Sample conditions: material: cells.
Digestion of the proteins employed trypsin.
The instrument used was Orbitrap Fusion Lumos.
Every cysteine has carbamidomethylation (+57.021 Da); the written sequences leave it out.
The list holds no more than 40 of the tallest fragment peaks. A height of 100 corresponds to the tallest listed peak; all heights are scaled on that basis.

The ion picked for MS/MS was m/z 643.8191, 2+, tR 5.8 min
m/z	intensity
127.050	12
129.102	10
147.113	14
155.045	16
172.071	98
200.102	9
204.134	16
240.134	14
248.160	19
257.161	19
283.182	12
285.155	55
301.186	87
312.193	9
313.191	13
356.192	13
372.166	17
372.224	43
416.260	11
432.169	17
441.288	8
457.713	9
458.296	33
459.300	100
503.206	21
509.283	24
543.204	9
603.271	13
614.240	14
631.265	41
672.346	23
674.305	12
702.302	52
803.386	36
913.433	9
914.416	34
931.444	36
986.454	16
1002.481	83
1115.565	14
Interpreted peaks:
ion	m/z
y(1) +K	147.113
y(2) +G	204.134
y(3) +P	301.186
y(4) +A	372.224
y(5) +H	509.283
y(6) +Y	672.346
y(7) +M	803.386
y(8) +Q	931.444
y(9) +A	1002.481
y(10) +I	1115.565
b(2) +GN	172.071
b(3) +I	285.155
b(4) +A	356.192
b(9)	986.454
y(1)-H2O	129.102
y(8)-NH3	914.416
y(8)-NH3^2	457.713
b(2)-NH3	155.045
a(3)	257.161
internal AQ	200.102
internal YHA	372.166
internal MYH	432.169
internal MYHA	503.206
Rank 1: GNIAQMYHAPGK (prob. 0.99)
Calculated mass: 1285.6237 Da | Precursor error: -0.1 ppm | Matched intensity: 65% | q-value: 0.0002 | Residues whose order the peaks leave open: G1-N2